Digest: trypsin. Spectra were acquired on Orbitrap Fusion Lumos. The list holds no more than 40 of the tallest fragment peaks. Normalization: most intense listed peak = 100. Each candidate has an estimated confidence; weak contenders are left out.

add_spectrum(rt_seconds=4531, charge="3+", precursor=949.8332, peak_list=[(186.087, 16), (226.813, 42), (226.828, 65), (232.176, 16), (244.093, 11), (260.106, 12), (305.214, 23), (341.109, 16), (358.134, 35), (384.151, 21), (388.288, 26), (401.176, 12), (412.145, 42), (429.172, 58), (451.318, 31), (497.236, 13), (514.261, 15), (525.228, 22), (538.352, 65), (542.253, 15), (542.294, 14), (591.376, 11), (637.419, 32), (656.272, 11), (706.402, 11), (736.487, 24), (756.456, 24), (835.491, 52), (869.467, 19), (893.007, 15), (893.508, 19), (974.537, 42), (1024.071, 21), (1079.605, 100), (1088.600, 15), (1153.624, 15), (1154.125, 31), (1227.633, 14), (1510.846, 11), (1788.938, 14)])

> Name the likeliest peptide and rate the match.
NAGDAIMQVYDGTK[+304.2071]PMDVVSK[+304.2071] (99%)

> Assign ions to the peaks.
y1 (451.32), y2 (538.35), y3 (637.42), y4 (736.49), y7 (1079.61), y8(2+) (756.46), y10(2+) (835.49), y11(2+) (893.01), y12(2+) (974.54), y13(2+) (1024.07), y15(2+) (1153.62), b2 (186.09), b4 (358.13), b5 (429.17), b6 (542.25), b4-NH3 (341.11), b5-NH3 (412.15), b6-NH3 (525.23), b7-NH3 (656.27), a5 (401.18), a6 (514.26), int. AGD (244.09), int. MQ (260.11), int. GTK[+304.2071] (591.38), int. DGTK[+304.2071] (706.40), intact tag (305.21), y11(2+) iso1 (893.51), y15(2+) iso1 (1154.13)